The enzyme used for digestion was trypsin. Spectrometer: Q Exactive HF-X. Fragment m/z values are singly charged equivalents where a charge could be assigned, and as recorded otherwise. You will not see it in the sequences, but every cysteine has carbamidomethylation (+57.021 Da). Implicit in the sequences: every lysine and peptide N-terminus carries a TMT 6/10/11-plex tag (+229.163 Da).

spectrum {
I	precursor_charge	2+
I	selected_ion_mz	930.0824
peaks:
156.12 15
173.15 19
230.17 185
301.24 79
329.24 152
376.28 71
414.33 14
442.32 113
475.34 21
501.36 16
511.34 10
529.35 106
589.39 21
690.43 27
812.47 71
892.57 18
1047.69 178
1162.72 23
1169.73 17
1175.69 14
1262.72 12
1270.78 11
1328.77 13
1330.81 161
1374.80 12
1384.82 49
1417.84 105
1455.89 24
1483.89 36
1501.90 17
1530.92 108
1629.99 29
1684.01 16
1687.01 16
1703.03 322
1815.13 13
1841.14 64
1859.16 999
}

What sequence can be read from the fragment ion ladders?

Precursor neutral mass is 1858.150 Da (m/z 930.0824, charge state 2+).

y ladder as read from the C-terminus, with water plus a proton (19.018) as the base:
y1 376.28: +357.26 = K(+229.16)
y2 475.34: +99.06 = V
y3 589.39: +114.05 = N
y4 690.43: +101.04 = T
y5 1047.69: +357.26 = K(+229.16)
y6 1162.72: +115.03 = D
y8 1330.81: +168.09 = a mass that would fit A + P
y9 1417.84: +87.03 = S
y10 1530.92: +113.08 = L/I
Between the last y ion and the whole peptide (MH+): 328.24 = V with the terminal +229.16

b series, N-terminal end first, starting from the mass of a proton (1.007):
b1 329.24: +328.23 = V with the terminal +229.16
b2 442.32: +113.08 = L/I
b3 529.35: +87.03 = S
b 812.47: +283.12 = a mass that would fit P + W
b 1169.73: +357.26 = K(+229.16)
b 1270.78: +101.05 = T
b 1384.82: +114.04 = N
b 1483.89: +99.07 = V
Difference between MH+ less water and the last b ion: 357.26 = K(+229.16)

These singly charged ions give only part of the sequence: VLS<168.09>DKTNVK. Leu and Ile weigh the same, so both are written L.

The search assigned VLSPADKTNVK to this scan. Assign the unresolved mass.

168.09 Da is PA, whose residues add up to 168.090.
Its calculated mass is 1858.150 Da, and the precursor gives 1858.150.

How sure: very high
Annotated peaks: y(1) at 376.28, y(2) at 475.34, y(3) at 589.39, y(4) at 690.43, y(5) at 1047.69, y(6) at 1162.72, y(8) at 1330.81, y(9) at 1417.84, y(10) at 1530.92, b(1) at 329.24, b(2) at 442.32, b(3) at 529.35, b(6) at 812.47, b(7) at 1169.73, b(8) at 1270.78, b(9) at 1384.82, b(10) at 1483.89, b(3)-18 at 511.34, a(1) at 301.24, a(2) at 414.33, a(3) at 501.36, a(10) at 1455.89, parent at 1859.16, whole tag at 230.17